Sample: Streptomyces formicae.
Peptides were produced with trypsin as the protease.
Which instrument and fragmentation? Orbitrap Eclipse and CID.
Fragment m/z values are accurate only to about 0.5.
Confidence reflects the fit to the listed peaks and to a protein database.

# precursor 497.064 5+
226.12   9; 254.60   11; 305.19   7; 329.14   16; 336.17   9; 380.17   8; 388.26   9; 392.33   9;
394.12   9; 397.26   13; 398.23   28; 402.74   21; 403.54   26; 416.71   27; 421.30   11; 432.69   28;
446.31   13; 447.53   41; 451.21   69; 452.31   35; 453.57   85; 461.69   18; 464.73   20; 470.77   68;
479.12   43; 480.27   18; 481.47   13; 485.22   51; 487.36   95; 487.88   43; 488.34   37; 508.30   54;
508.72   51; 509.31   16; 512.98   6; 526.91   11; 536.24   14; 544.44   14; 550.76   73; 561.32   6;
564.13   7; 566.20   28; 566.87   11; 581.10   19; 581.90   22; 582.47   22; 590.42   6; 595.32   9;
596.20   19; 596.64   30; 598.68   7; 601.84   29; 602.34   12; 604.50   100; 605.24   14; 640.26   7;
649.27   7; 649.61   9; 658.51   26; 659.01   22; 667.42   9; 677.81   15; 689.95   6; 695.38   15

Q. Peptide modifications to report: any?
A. Yes, a TMTpro tag on the N-terminus and a TMTpro tag on K16.

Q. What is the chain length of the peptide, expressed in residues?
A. It contains 16 residues.

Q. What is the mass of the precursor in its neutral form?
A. Using (m/z − 1.00728) × 5, the mass is 2480.284 Da.

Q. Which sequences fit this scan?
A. [TMTpro]-FGWHAVEAAHRDEYGK[TMTpro]
Estimated confidence: secure
Runners-up: none

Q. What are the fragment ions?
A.
451.21 → y1+
508.30 → y2+
550.76 → y12+++
596.64 → y13+++
601.84 → b8++
604.50 → b13+++
640.26 → y8++
695.38 → b3+

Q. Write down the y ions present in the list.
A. y1, y2, y8, y12 and y13.

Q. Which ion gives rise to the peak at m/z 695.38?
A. m/z 695.38: b3+, the first 3 residues (FGW), charge 1+.